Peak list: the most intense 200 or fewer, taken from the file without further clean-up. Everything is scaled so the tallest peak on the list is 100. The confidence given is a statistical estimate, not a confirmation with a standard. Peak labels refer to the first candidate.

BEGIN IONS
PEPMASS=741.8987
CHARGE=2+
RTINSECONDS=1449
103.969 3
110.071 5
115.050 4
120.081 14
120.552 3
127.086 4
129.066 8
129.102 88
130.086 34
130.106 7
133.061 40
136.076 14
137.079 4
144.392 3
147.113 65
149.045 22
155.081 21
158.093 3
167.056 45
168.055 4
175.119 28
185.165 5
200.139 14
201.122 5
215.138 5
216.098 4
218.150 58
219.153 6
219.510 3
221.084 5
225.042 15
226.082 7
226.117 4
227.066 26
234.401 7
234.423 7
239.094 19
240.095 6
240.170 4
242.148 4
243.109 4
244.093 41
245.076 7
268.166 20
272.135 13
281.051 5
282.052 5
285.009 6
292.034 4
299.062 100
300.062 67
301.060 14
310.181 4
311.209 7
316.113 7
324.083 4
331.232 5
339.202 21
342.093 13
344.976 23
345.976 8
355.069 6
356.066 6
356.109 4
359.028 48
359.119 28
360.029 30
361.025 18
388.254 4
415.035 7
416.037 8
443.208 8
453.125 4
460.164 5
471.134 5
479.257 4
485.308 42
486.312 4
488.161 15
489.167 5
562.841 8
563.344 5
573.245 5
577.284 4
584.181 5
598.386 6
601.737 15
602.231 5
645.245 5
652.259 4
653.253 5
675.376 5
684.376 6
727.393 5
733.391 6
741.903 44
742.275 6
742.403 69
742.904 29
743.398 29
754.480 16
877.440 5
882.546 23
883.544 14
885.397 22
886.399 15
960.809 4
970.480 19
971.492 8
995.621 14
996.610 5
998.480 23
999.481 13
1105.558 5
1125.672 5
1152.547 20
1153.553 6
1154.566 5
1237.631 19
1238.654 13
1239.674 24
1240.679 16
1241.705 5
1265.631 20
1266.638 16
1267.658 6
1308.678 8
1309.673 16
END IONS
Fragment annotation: 147.113 is y1 +K | 218.150 is y2 +A | 331.232 is y3 +L | 388.254 is y4 +G | 485.308 is y5 +P | 598.386 is y6 +L | 754.480 is y7 +R | 882.546 is y8 +Q | 995.621 is y9 +I | 562.841 is y10^2 +E | 1239.674 is y11 +D | 684.376 is y12^2 +Q | 244.093 is b2 +DQ | 359.119 is b3 +D | 488.161 is b4 +E | 885.397 is b7 +IQR | 443.208 is b7^2 | 998.480 is b8 +L | 1152.547 is b10 +PG | 1265.631 is b11 +L | 129.102 is y1-18 | 130.086 is y1-17 | 200.139 is y2-18 | 201.122 is y2-17 | 675.376 is y12-18^2 | 226.082 is b2-18 | 227.066 is b2-17 | 342.093 is b3-17 | 471.134 is b4-17 | 216.098 is a2 | 460.164 is a4 | 733.391 is precursor-17^2 | 242.148 is internal GLA | 268.166 is internal LPG | 339.202 is internal PGLA | 130.106 is y1-18 13C | 219.153 is y2 13C | 486.312 is y5 13C | 489.167 is b4 13C | 563.344 is y10^2 13C | 883.544 is y8 13C | 886.399 is b7 13C | 999.481 is b8 13C | 1153.553 is b10 13C | 1154.566 is b10 13C2 | 1240.679 is y11 13C | 1266.638 is b11 13C
First choice: DQDEIQRLPGLAK (99%)
PTMs: none | Monoisotopic mass: 1481.7838 Da | Precursor mass error: -0.6 ppm | Organism: Homo sapiens | Measured neutral mass: 1481.783 Da | Stretches of unproven order: none

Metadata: The specimen is from Homo sapiens. The fragmentation method was HCD.